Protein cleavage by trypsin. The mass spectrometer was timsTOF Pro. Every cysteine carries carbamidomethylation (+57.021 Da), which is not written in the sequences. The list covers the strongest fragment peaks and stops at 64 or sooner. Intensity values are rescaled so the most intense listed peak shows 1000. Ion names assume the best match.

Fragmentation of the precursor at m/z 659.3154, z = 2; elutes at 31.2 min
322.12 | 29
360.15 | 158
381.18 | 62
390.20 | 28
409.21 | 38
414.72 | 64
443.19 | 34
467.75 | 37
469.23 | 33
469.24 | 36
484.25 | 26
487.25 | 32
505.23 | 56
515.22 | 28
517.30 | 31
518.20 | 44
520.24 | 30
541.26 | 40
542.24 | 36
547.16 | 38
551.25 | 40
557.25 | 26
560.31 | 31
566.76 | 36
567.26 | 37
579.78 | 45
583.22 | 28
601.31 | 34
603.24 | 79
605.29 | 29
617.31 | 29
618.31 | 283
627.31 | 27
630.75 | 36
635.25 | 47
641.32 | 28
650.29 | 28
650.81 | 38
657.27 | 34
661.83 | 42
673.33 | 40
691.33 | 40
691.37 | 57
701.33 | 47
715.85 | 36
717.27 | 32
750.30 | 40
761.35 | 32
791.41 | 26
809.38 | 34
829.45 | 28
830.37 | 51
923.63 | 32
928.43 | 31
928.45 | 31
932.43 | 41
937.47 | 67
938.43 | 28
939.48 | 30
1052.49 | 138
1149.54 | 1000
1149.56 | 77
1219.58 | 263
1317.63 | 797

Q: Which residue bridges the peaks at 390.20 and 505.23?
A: Delta = 115.03; match: aspartate (D) (residue mass 115.03).

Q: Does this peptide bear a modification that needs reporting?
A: No, there is none to report.

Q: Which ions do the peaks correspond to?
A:
1149.54 → y11
618.31 → y6
1052.49 → y10
937.47 → y9
381.18 → b4
505.23 → y5
650.81 → parent-NH3^2+
567.26 → y11-NH3^2+ isotope
566.76 → y11-NH3^2+
469.24 → y9^2+
928.45 → b9
390.20 → y4

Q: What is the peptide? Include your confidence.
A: PAPDFTAIDADGK (almost certain, 98%)

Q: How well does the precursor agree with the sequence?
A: Calculation gives m/z 659.3197, hence an error of -6.5 ppm.

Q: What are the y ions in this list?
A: y4, y5, y6, y9, y10 and y11.